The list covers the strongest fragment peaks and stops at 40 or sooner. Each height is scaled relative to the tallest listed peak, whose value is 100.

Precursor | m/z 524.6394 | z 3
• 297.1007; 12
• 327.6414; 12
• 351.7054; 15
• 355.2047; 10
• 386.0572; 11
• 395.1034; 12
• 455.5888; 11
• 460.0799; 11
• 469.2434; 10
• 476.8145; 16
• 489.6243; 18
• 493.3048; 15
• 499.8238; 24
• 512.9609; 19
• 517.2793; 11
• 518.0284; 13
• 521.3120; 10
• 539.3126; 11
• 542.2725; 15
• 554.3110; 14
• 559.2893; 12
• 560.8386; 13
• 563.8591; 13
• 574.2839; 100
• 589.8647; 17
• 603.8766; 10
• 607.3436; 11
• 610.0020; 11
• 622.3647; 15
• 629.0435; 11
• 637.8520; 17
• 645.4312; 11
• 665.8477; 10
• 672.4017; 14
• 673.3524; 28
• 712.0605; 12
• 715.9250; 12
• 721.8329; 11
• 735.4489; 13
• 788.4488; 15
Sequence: EVKTVTIKVPEKNS
Confidence: 60%
Observed mass: 1570.896 Da
Marked peaks:
• 297.1007; 12 = unassigned
• 327.6414; 12 = unassigned
• 351.7054; 15 = unassigned
• 355.2047; 10 = unassigned
• 386.0572; 11 = unassigned
• 395.1034; 12 = unassigned
• 455.5888; 11 = unassigned
• 460.0799; 11 = unassigned
• 469.2434; 10 = int(PEKN)
• 476.8145; 16 = unassigned
• 489.6243; 18 = unassigned
• 493.3048; 15 = unassigned
• 499.8238; 24 = b(9)++
• 512.9609; 19 = unassigned
• 517.2793; 11 = unassigned
• 518.0284; 13 = unassigned
• 521.3120; 10 = unassigned
• 539.3126; 11 = b(5)-H2O
• 542.2725; 15 = unassigned
• 554.3110; 14 = unassigned
• 559.2893; 12 = unassigned
• 560.8386; 13 = unassigned
• 563.8591; 13 = unassigned
• 574.2839; 100 = y(5)
• 589.8647; 17 = unassigned
• 603.8766; 10 = unassigned
• 607.3436; 11 = unassigned
• 610.0020; 11 = unassigned
• 622.3647; 15 = unassigned
• 629.0435; 11 = unassigned
• 637.8520; 17 = unassigned
• 645.4312; 11 = unassigned
• 665.8477; 10 = unassigned
• 672.4017; 14 = y(12)++
• 673.3524; 28 = y(6)
• 712.0605; 12 = unassigned
• 715.9250; 12 = unassigned
• 721.8329; 11 = unassigned
• 735.4489; 13 = unassigned
• 788.4488; 15 = unassigned

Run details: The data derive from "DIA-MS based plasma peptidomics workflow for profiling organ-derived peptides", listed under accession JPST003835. Source species: Mus musculus. Experimental condition: material: liver; extract: endogenous peptide extract. Data were acquired on peptides that had not been treated with a protease. What were the spectra measured on? timsTOF HT.